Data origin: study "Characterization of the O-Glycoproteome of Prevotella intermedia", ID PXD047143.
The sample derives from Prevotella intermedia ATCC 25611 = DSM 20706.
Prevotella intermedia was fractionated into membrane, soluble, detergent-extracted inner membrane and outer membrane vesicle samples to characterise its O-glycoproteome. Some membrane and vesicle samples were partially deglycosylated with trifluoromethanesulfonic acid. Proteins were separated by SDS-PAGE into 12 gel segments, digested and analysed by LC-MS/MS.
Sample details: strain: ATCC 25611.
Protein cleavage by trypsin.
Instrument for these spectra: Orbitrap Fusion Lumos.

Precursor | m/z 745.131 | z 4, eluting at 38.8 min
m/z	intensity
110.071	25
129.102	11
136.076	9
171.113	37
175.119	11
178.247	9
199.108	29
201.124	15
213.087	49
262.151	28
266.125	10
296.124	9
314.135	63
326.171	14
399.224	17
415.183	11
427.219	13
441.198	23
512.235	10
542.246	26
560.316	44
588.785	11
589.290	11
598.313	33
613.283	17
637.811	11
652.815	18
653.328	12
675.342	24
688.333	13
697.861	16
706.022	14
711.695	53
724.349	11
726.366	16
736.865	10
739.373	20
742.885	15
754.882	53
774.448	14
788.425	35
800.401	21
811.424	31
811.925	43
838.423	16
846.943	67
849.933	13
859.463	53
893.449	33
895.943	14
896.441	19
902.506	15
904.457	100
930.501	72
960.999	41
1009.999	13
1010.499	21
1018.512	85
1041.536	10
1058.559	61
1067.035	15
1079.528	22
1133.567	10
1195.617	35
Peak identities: 175.119 is y1 | 774.448 is y8 | 902.506 is y9 | 742.885 is y14++ | 800.401 is y15++ | 849.933 is y16++ | 893.449 is y17++ | 724.349 is b7 | 1079.528 is b12 | 110.071 is Imm-H
Sequence: ASMPTHVAVGGALSVDMADKHQVGAALSTR
Estimated probability: 90%
Not ruled out: none
Calculated monoisotopic mass: 2976.4910 Da | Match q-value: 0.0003 | Order not shown by the fragments: A1-V7, A8-A12, M17-H21, V23-T29
Likely also present: TPDLDAINAQHQAALDALNSR [z=3] - 199.108 is b2 | 262.151 is y2 | 314.135 is b3 | 427.219 is b4 | 542.246 is b5 | 560.316 is y5 | 613.283 is b6 | 675.342 is y6 | 726.366 is b7 | 788.425 is y7 | 859.463 is y8 | 930.501 is y9 | 1058.559 is y10 | 1195.617 is y11